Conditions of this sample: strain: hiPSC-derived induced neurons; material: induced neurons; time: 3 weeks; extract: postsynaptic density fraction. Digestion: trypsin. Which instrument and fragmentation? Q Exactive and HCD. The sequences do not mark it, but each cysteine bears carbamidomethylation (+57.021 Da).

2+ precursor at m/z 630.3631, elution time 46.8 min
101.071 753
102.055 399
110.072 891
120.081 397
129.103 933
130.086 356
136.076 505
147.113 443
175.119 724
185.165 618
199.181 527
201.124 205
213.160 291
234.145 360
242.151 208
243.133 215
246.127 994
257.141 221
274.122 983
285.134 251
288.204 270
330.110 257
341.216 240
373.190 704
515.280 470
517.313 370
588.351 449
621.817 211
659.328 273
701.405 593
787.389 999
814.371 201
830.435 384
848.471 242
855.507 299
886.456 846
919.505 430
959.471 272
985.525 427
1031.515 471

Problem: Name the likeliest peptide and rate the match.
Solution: VLQAM(ox)LATQLR (confident)

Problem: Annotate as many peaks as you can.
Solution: 101.071 (immonium Q); 175.119 (y(1)); 185.165 (a(2)); 213.160 (b(2)); 288.204 (y(2)); 341.216 (b(3)); 515.280 (y(9)-H2O++); 517.313 (y(4)); 588.351 (y(5)); 848.471 (y(7)); 855.507 (y(8)-CH4SO); 919.505 (y(8))
Probably co-isolated: CLVVGAGPCGLR, 2+, precursor 629.83. Ions: 274.122 (b(2)); 373.190 (b(3)); 659.328 (y(6)); 787.389 (y(8)); 886.456 (y(9)); 985.525 (y(10))